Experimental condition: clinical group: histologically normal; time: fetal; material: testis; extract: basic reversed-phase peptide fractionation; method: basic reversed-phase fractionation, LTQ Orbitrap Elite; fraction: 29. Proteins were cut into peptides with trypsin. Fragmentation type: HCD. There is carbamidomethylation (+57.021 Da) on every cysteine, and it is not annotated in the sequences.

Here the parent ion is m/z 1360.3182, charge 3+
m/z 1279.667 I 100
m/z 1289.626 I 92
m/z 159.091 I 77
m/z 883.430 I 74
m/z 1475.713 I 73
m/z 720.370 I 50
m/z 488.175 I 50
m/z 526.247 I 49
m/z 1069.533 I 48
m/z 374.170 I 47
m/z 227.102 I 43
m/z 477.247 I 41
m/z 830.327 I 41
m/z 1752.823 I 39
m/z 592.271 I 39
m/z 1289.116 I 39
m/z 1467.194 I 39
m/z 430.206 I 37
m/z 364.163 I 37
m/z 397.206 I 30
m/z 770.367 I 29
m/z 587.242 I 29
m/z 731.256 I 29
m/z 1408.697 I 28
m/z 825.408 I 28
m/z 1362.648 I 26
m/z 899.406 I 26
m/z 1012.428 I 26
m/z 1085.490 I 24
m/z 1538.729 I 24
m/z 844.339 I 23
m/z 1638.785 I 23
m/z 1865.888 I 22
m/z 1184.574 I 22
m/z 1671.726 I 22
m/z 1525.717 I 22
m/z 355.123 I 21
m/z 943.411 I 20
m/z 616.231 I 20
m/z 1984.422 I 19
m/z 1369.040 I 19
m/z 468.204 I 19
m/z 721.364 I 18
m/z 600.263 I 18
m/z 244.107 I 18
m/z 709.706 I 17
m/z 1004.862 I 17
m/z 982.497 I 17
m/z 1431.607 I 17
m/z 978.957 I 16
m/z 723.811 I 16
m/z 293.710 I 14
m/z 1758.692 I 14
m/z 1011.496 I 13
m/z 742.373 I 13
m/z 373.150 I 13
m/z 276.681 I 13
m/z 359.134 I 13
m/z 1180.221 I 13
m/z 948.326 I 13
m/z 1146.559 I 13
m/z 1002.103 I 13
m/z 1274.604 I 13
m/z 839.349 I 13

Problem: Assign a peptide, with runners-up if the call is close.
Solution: VDGWEQDLSVPEFPEGLEWLNTEEPISVYKDLCGK 99%

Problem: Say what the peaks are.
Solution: 364.163 (y3); 477.247 (y4); 592.271 (y5); 720.370 (y6); 883.430 (y7); 982.497 (y8); 1069.533 (y9); 1279.667 (y11); 1408.697 (y12); 1638.785 (y14); 1752.823 (y15); 1289.116 (y22++); 1362.648 (y23++); 1475.713 (y25++); 587.242 (b5); 830.327 (b7); 943.411 (b8); 1467.194 (y25-NH3++); 1012.428 (b9-H2O); 227.102 (internal PE); 244.107 (internal GW); 359.134 (internal DGW); 373.150 (internal GWE); 374.170 (internal PEF); 397.206 (internal PEGL); 488.175 (internal DGWE); 526.247 (internal PEGLE); 600.263 (internal PEFPE); 159.091 (immonium W); 1289.626 (y22++ M+1)

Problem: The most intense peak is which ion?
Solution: The m/z 1279.667 peak is y11, meaning the last 11 residues (PISVYKDLCGK), charge 1+.

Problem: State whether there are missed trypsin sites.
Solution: The count is 1, after K30.

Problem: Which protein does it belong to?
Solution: NHL repeat-containing protein 2 (NHLRC2, Q8NBF2), residues 45 to 79.